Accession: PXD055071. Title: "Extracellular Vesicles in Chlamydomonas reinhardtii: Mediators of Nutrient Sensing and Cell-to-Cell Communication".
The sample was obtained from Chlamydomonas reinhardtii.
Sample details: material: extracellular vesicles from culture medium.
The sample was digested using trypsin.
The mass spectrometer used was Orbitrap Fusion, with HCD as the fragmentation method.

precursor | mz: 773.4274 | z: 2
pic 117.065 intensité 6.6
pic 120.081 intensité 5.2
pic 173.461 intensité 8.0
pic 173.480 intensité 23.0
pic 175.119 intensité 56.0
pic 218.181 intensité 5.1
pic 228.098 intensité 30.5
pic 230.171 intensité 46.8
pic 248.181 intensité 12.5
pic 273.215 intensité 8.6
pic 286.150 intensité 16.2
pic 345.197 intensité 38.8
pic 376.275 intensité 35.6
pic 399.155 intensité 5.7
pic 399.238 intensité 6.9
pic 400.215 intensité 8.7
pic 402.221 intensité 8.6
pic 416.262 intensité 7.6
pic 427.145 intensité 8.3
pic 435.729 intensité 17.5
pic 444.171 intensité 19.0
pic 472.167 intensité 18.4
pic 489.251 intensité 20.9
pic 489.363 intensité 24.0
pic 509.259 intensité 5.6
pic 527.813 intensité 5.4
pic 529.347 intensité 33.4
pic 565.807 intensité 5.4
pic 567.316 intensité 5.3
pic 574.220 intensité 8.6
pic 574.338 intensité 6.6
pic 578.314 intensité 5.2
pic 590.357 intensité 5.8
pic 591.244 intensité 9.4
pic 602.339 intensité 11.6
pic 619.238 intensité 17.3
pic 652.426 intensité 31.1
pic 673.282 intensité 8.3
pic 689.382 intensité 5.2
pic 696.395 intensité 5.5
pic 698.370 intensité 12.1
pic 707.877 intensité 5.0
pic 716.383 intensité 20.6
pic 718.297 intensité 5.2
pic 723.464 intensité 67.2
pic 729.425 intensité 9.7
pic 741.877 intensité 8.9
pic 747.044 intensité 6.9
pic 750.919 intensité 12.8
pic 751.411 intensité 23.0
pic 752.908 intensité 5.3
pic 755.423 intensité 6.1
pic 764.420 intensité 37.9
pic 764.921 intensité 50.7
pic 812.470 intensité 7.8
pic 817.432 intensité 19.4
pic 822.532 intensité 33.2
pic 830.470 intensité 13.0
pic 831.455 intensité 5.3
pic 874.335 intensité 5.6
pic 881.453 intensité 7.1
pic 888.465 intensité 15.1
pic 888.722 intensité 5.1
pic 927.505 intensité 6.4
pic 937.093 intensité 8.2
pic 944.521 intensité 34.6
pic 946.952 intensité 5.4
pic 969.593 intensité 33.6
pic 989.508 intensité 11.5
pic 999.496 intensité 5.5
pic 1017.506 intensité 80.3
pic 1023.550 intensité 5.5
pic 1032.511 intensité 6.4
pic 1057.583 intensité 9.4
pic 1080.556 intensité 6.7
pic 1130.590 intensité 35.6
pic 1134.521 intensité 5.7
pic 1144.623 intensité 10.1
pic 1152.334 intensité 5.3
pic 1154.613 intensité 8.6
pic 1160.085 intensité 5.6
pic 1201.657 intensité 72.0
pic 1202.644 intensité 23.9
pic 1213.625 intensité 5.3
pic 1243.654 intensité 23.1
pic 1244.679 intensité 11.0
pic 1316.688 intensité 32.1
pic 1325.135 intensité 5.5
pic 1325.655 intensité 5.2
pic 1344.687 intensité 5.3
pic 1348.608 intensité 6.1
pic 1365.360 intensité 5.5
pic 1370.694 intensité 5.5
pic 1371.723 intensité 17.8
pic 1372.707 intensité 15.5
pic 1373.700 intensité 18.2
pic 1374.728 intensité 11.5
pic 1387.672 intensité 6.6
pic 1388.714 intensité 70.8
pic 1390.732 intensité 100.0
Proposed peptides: {"[+229.1629]-DGSINTAELLQR": "high"}
Calculated mass: 1544.8361 Da | Matched intensity: 43% | Cleavages seen: 11 of 11 | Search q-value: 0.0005 | From protein: Guanylate cyclase domain-containing protein (CHLRE_01g030500v5, A0A2K3E6N8) | Organism: Chlamydomonas reinhardtii | Stretches of unproven order: none
Peak identities:
* 175.119 = y1+
* 230.171 = cleaved tag
* 286.150 = y2-NH3+
* 345.197 = b1+
* 399.238 = y3-NH3+
* 402.221 = b2+
* 416.262 = y3+
* 489.251 = b3+
* 529.347 = y4+
* 574.338 = a4+
* 602.339 = b4+
* 698.370 = b5-H2O+
* 716.383 = b5+
* 729.425 = y6+
* 764.420 = prec-H2O++
* 764.921 = prec-NH3++
* 812.470 = y7-H2O+
* 817.432 = b6+
* 830.470 = y7+
* 888.465 = b7+
* 927.505 = y8-NH3+
* 944.521 = y8+
* 989.508 = a8+
* 999.496 = b8-H2O+
* 1017.506 = b8+
* 1057.583 = y9+
* 1130.590 = b9+
* 1144.623 = y10+
* 1201.657 = y11+
* 1243.654 = b10+
* 1371.723 = b11+